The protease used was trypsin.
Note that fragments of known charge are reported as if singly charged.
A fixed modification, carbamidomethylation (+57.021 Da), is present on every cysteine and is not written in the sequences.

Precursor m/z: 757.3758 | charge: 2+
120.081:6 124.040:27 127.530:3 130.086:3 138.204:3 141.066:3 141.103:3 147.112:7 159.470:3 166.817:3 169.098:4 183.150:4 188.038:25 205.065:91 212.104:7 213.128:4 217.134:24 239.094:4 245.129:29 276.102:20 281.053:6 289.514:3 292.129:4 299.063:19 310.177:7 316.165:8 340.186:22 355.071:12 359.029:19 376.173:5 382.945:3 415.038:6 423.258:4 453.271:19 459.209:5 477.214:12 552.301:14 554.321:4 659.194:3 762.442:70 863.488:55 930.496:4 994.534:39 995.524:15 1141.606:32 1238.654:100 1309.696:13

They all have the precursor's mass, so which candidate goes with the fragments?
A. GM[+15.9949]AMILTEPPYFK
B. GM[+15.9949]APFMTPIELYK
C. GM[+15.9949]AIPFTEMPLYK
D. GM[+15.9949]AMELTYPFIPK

The answer is B, GM[+15.9949]APFMTPIELYK. Matched ions (b and y): 6 for A, 12 for B, 7 for C and 5 for D.

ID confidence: firm, 99%
Ion assignments: 147.112: y1 | 310.177: y2 | 423.258: y3 | 552.301: y4 | 762.442: y6 | 863.488: y7 | 994.534: y8 | 1141.606: y9 | 1238.654: y10 | 1309.696: y11 | 205.065: b2 | 276.102: b3 | 130.086: y1-NH3 | 141.066: b2-CH4SO | 212.104: b3-CH4SO | 141.103: int. AP-CO | 169.098: int. AP | 217.134: int. PF-CO | 245.129: int. PF | 316.165: int. APF | 340.186: int. PIE | 453.271: int. PIEL | 477.214: int. PFMT | 120.081: immonium F